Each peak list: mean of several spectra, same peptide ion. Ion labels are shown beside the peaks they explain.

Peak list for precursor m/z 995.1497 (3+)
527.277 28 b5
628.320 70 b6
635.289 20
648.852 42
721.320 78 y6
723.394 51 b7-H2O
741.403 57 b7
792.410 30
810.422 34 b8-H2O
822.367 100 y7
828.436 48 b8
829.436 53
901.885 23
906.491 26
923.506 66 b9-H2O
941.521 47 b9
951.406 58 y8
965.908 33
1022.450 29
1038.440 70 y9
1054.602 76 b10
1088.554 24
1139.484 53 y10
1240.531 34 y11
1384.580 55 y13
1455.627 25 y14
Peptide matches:
1. VIQADTLSLIQGGMTAGSTTSETSC(cam)EAVR - almost certain, 99%
Modifications: carbamidomethylation on C25; Intensity explained: 77%; Bond coverage: 14 of 28; Residues whose order the peaks leave open: V1-D5, Q11-T15, G17-S18, S24-R29

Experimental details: The biological material was derived from Zea mays. Precursor fragmentation: CID.